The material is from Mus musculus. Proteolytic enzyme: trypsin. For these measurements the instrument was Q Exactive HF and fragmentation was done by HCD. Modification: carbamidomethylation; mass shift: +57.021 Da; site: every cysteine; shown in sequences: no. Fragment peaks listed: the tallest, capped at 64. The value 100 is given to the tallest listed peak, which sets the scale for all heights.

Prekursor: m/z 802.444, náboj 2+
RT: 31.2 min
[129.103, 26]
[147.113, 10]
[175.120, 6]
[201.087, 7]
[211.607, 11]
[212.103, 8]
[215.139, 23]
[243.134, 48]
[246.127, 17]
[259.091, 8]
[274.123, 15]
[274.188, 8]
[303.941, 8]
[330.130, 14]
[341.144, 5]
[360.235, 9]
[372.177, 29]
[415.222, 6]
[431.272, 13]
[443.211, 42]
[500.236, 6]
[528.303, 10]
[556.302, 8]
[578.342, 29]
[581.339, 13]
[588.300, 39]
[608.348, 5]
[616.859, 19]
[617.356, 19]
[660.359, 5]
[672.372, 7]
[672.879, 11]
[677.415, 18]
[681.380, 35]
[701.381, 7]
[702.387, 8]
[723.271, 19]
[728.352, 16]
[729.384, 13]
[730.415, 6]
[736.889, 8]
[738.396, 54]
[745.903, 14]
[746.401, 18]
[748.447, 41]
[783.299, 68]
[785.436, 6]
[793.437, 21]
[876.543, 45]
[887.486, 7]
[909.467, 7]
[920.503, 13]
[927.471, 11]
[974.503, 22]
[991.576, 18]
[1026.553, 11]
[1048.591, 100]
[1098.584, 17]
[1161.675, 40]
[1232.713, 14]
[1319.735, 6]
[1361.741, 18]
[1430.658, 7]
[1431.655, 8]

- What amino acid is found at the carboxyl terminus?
  K (lysine).

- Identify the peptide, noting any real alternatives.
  {"IEEALGDKAVFAGRK": 0.99}

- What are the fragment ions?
  y10 1048.591
b2 243.134
y8 876.543
b4 443.211
y7 748.447
y11 1161.675
y13^2 681.380
y5 578.342
b3 372.177
y1-18 129.103
a2 215.139
prec-18^2 793.437
y12^2 iso1 617.356
y12^2 616.859
y14^2 iso1 746.401
y9 991.576
y6 677.415
b7 728.352
internal-EEA 330.130
y14^2 745.903
y12 1232.713
y11^2 581.339
y4 431.272
b9 927.471
y13-18^2 iso1 672.879
b10 1026.553
a5 528.303
y1 147.113
y3 360.235
b5 556.302
internal-EE 259.091
y13-18^2 672.372
internal-EA 201.087
b9-18 909.467
a4 415.222
y12-17^2 608.348

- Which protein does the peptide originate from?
  Beta-enolase (Eno3, P21550), residues 413 to 427.

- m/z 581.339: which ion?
  The signal at m/z 581.339 is annotated y11^2: the last 11 residues (LGDKAVFAGRK), charge 2+.

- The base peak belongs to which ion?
  The m/z 1048.591 peak is y10, meaning the last 10 residues (GDKAVFAGRK), charge 1+.

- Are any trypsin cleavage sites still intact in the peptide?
  Missed cleavage count: 2; located after K8 and R14.